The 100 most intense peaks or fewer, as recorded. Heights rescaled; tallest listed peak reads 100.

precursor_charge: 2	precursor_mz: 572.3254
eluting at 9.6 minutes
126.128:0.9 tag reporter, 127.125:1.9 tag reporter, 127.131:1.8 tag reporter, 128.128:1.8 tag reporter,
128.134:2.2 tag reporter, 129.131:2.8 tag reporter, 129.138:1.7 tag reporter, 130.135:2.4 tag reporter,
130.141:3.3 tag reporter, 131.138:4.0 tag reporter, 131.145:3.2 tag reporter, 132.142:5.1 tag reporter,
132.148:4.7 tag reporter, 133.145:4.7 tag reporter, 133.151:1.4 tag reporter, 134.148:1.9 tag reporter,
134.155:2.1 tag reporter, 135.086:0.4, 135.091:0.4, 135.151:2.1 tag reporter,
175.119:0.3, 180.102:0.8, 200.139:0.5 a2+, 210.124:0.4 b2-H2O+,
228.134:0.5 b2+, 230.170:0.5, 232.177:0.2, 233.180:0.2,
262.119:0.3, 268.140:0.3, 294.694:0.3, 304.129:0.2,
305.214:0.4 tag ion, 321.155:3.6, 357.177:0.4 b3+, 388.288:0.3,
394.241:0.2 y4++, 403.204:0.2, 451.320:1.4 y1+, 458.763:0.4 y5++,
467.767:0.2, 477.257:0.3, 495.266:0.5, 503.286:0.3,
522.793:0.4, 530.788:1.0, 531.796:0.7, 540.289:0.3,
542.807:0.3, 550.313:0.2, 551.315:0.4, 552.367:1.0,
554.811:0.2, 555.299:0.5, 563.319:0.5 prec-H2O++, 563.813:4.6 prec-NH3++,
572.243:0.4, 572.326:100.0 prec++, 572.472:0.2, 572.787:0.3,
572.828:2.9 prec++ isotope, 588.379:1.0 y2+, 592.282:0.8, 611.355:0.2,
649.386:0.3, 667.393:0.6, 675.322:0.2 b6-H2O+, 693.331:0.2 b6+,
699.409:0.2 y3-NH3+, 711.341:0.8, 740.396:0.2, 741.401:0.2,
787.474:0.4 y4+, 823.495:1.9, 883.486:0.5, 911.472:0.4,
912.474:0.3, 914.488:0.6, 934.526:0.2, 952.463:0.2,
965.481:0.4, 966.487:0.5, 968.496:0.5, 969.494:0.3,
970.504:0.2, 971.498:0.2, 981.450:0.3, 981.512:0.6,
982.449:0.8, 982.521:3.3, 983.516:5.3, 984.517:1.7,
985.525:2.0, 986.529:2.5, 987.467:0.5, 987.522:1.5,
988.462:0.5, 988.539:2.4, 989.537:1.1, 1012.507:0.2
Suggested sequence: NLEAQHK(tmtpro)
Confidence: 50%
Other contenders: something else [50%]
Neutral mass: 1142.636 Da

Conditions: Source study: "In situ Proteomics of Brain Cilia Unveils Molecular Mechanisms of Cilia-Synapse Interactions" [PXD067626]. The biological material was derived from Mus musculus. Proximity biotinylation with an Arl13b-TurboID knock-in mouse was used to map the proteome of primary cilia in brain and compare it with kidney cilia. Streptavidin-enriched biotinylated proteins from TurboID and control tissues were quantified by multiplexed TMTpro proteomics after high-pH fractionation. Proteins were proteolysed with trypsin. Method used for fragmentation: HCD.